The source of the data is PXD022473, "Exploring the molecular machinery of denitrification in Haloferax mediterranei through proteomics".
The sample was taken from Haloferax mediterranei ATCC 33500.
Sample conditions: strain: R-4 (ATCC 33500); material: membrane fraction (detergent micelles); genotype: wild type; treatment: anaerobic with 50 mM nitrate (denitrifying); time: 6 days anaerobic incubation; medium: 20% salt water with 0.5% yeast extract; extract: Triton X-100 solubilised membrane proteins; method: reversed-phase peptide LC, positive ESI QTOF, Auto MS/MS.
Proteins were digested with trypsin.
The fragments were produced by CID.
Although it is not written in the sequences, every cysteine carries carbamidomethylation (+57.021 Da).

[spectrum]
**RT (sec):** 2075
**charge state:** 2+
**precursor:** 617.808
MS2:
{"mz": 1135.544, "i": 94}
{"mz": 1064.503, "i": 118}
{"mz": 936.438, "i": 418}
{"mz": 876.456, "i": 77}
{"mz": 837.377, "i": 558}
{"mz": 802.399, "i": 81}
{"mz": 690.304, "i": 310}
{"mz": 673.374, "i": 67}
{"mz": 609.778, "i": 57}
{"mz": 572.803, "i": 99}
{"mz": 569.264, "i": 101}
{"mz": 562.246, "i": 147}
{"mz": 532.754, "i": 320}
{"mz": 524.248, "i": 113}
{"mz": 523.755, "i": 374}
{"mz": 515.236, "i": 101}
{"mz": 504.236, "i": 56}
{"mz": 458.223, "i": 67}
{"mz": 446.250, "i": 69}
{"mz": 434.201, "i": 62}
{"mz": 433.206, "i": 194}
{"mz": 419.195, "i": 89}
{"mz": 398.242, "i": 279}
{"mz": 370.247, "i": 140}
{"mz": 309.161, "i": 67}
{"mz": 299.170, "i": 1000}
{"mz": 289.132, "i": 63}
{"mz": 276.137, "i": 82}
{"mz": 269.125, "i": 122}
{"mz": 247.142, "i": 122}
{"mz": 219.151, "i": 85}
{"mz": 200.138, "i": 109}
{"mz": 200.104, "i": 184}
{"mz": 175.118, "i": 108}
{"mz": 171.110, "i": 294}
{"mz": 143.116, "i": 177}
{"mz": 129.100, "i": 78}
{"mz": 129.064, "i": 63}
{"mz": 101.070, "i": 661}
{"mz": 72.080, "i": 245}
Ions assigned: 72.080 (immonium V) | 101.070 (immonium Q) | 143.116 (a2) | 171.110 (b2) | 175.118 (y1) | 200.104 (internal-AQ) | 219.151 (internal-VF-28) | 247.142 (internal-VF) | 276.137 (internal-FQ) | 299.170 (b3) | 370.247 (a4) | 398.242 (b4) | 419.195 (y6(2+)) | 433.206 (y3) | 523.755 (y8-18(2+)) | 524.248 (y8-17(2+)) | 532.754 (y8(2+)) | 562.246 (y4) | 673.374 (b6) | 690.304 (y5) | 802.399 (b7) | 837.377 (y6) | 936.438 (y7) | 1064.503 (y8) | 1135.544 (y9)
Suggested sequence: VAQVFQEEER
Confidence: 0.99
Chemical formula: C53H83N15O19 | Bonds covered: 8 of 9 | Species: Haloferax mediterranei | Precursor neutral mass: 1233.601 Da | Residues the ladder does not order: none